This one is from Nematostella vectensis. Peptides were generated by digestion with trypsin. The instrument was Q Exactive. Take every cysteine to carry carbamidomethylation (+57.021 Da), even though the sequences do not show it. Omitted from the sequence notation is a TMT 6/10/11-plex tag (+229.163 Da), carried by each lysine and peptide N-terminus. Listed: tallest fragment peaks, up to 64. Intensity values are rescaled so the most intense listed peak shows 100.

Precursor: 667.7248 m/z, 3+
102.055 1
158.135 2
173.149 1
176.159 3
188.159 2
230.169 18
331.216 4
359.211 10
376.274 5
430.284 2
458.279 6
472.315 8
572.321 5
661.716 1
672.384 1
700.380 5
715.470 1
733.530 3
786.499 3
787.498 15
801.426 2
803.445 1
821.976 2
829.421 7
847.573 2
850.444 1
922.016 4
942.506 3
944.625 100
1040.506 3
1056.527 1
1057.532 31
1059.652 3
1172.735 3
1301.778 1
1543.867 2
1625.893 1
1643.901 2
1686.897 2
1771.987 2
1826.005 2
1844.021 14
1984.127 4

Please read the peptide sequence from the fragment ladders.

The precursor ion (m/z 667.7248, charge 3+) has a neutral mass of 2000.153 Da.

y ladder, starting at 19.018 for water plus a proton, read from the C-terminus:
y1 376.274: +357.256 = K(+229.16)
y2 733.530: +357.256 = K(+229.16)
y3 847.573: +114.043 = N
y4 944.625: +97.052 = P
y5 1059.652: +115.027 = D
y6 1172.735: +113.083 = L/I
y7 1301.778: +129.043 = E
y9 1543.867: +242.089 = a gap that could be N + Q
MH+ - last y ion: 457.29 = a gap that could be D + L/I, or E + V, after taking off the terminal +229.16

Take a proton (1.007) as the start and read the b series from the N-terminus:
b1 359.211: +358.204 = E with the terminal +229.16
b2 458.279: +99.068 = V
b3 572.321: +114.042 = N
b4 700.380: +128.059 = Q
b5 829.421: +129.041 = E
b6 942.506: +113.085 = L/I
b7 1057.532: +115.026 = D
b ion 1625.893: +568.361 = unidentified residues
The gap from the last b ion to the whole peptide (MH+, less water) is 357.26, which corresponds to K(+229.16)

The match is the peptide EVNQELDPNKK. Its calculated mass is 2000.151 Da. The mass differences alone cannot distinguish L from I.

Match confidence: 0.99
Assigned peaks:
102.06,immonium E
230.17,intact tag
331.22,a1+
359.21,b1+
376.27,y1+
430.28,a2+
458.28,b2+
572.32,b3+
661.72,parent-H2O+++
672.38,a4+
700.38,b4+
733.53,y2+
801.43,a5+
821.98,y10++
829.42,b5+
847.57,y3+
942.51,b6+
944.63,y4+
1040.51,b7-NH3+
1057.53,b7+
1059.65,y5+
1172.74,y6+
1301.78,y7+
1543.87,y9+
1625.89,b10+